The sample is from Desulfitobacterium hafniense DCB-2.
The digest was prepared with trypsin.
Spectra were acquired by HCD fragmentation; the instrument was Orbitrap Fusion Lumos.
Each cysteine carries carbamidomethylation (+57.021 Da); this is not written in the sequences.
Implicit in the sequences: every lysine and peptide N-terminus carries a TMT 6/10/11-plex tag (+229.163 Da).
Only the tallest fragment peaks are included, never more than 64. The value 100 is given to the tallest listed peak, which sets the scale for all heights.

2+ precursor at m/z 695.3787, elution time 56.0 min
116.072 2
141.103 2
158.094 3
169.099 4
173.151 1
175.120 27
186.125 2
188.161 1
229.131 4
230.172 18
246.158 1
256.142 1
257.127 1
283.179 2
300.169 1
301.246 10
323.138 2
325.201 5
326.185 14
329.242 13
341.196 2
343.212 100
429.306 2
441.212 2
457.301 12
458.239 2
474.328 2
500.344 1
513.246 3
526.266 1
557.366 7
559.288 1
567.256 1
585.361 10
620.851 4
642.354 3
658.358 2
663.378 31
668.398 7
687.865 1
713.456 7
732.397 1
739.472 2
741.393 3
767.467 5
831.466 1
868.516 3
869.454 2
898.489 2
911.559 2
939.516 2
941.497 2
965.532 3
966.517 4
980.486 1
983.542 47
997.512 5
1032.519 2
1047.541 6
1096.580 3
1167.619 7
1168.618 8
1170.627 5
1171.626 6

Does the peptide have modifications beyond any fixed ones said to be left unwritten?
Yep: oxidation on M4.

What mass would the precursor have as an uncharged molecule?
Applying (m/z − 1.00728) × 2 yields 1388.743 Da.

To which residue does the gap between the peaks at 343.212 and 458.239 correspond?
Taking the difference yields 115.027, in agreement with aspartate (D), residue mass 115.027.

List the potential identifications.
1) VQQM[Oxidation]VTDPAR | very high

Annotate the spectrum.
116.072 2 ?
141.103 2 int(PA-CO)
158.094 3 y1-NH3+
169.099 4 int(PA)
173.151 1 ?
175.120 27 y1+
186.125 2 ?
188.161 1 ?
229.131 4 y2-NH3+
230.172 18 intact tag
246.158 1 y2+
256.142 1 ?
257.127 1 int(QQ)
283.179 2 ?
300.169 1 ?
301.246 10 a1+
323.138 2 ?
325.201 5 y3-H2O+
326.185 14 y3-NH3+
329.242 13 b1+
341.196 2 ?
343.212 100 y3+
429.306 2 a2+
441.212 2 y4-NH3+
457.301 12 b2+
458.239 2 y4+
474.328 2 ?
500.344 1 ?
513.246 3 ?
526.266 1 ?
557.366 7 a3+
559.288 1 y5+
567.256 1 ?
585.361 10 b3+
620.851 4 ?
642.354 3 ?
658.358 2 y6+
663.378 31 p-CH4SO++
668.398 7 b4-CH4SO+
687.865 1 ?
713.456 7 ?
732.397 1 b4+
739.472 2 ?
741.393 3 y7-CH4SO+
767.467 5 b5-CH4SO+
831.466 1 b5+
868.516 3 b6-CH4SO+
869.454 2 y8-CH4SO+
898.489 2 ?
911.559 2 ?
939.516 2 ?
941.497 2 ?
965.532 3 ?
966.517 4 ?
980.486 1 ?
983.542 47 b7-CH4SO+
997.512 5 y9-CH4SO+
1032.519 2 ?
1047.541 6 b7+
1096.580 3 ?
1167.619 7 ?
1168.618 8 ?
1170.627 5 ?
1171.626 6 ?